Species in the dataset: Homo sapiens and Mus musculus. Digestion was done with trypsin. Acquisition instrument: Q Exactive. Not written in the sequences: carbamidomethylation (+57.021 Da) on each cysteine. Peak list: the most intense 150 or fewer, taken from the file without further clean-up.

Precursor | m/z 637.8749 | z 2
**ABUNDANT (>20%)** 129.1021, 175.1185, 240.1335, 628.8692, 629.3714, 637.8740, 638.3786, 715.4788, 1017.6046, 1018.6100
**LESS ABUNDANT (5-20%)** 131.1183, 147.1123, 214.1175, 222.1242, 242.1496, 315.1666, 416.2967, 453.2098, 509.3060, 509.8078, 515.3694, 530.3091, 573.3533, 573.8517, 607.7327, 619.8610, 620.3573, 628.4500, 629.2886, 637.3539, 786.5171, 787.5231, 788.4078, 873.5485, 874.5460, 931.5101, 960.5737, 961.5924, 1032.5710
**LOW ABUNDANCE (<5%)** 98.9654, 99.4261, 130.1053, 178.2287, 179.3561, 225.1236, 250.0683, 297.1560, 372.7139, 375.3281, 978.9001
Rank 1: EKGSSASLVLKR (very strong, 99%)
PTMs: none | Elemental formula: C54H99N17O18 | Precursor mass error: -0.1 ppm | Share of listed intensity explained: 75% | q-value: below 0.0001 | Organism: Homo sapiens | Precursor neutral mass: 1273.735 Da | Stretches of unproven order: L10-K11
Fragment ions:
* 175.1185 = y1
* 240.1335 = b2-H2O
* 297.1560 = b3-H2O
* 315.1666 = b3
* 416.2967 = y3
* 509.3060 = y10^2+
* 509.8078 = y10^2+ isotope
* 515.3694 = y4
* 573.3533 = y11^2+
* 573.8517 = y11^2+ isotope
* 628.4500 = y5
* 628.8692 = precursor-H2O^2+
* 629.2886 = b7-H2O
* 629.3714 = precursor-H2O^2+ isotope
* 637.8740 = precursor^2+
* 638.3786 = precursor^2+ isotope
* 715.4788 = y6
* 786.5171 = y7
* 787.5231 = y7 isotope
* 873.5485 = y8
* 874.5460 = y8 isotope
* 960.5737 = y9
* 1017.6046 = y10
* 1018.6100 = y10 isotope